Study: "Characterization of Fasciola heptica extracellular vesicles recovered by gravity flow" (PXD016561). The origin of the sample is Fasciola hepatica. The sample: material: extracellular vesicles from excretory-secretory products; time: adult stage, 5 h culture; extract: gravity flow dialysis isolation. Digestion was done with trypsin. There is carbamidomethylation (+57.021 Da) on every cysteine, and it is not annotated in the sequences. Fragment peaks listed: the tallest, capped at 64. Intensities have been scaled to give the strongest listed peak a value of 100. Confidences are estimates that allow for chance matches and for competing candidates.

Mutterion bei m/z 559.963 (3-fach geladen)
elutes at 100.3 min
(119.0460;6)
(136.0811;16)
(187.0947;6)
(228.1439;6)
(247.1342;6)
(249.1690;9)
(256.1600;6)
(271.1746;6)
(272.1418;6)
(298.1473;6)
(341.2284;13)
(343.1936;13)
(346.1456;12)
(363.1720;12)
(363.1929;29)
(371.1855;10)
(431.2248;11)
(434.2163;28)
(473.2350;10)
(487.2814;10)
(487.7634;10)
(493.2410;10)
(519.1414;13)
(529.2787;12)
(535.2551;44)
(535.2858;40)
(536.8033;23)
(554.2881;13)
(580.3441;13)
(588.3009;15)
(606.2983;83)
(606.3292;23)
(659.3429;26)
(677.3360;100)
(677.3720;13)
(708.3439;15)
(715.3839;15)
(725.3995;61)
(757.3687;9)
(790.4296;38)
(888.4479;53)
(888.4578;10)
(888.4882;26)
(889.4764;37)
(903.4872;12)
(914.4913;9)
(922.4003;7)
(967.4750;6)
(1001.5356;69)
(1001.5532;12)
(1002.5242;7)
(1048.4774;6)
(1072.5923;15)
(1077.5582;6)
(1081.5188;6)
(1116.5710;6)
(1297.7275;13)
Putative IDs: {"WKDVPVYLAATAGMR": 0.99}
Molecular formula: C77H120N20O20S
Theoretical neutral mass: 1676.8708 Da
Intensity explained: 42%
Backbone bonds with an ion: 7 of 14
Taxon: Fasciola hepatica
Order not shown by the fragments: W1-V4, P5-V6, A12-R15
Interpreted peaks:
- 434.2163: y4
- 529.2787: b4
- 535.2551: y5
- 536.8033: b9^2+
- 554.2881: p-NH3^3+
- 588.3009: y6-H2O
- 606.2983: y6
- 677.3360: y7
- 725.3995: b6
- 790.4296: y8
- 888.4578: b7
- 1001.5532: b8
- 1072.5923: b9